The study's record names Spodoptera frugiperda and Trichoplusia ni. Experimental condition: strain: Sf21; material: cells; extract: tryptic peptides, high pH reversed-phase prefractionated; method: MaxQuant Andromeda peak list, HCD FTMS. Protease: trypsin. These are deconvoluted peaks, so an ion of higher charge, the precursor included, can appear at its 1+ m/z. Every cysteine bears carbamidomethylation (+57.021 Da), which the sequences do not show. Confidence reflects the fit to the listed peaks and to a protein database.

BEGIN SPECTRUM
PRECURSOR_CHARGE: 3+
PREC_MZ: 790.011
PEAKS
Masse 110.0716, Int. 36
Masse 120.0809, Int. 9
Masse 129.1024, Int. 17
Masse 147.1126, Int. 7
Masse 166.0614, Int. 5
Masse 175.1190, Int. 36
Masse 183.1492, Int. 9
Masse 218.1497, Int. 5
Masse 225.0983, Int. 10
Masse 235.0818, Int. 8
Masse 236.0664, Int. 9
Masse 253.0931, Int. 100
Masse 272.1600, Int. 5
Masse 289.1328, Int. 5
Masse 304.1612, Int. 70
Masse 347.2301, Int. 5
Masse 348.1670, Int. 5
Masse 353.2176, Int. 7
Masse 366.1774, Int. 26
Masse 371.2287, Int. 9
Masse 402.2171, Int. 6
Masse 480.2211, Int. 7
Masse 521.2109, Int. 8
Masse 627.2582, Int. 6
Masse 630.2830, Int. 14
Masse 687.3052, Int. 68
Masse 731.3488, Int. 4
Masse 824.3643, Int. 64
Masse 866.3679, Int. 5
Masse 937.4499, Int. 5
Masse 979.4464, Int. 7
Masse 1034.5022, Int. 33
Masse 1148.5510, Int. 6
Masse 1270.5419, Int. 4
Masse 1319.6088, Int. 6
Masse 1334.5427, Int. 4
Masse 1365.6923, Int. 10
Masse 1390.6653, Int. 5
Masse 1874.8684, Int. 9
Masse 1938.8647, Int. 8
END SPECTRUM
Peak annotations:
Imm-H	110.0716
Imm-F	120.0809
y1	175.1190
a2	225.0983
b2-H2O	235.0818
b2	253.0931
y2	304.1612
b3-H2O	348.1670
b3	366.1774
b4	480.2211
b5	627.2582
y5	630.2830
y6	687.3052
y7	824.3643
y8	937.4499
y9	1034.5022
y10	1148.5510
y12	1319.6088
Leading candidate: DHINM[Oxidation]MGFSGNNPLHGPNDER
Probability: 0.60
Not ruled out: DHINM[Oxidation]M[Oxidation]GFAGNNPLHGPNDER [0.30]
More than one peptide fits the precursor and some of the fragments.
Precursor neutral mass: 2367.011 Da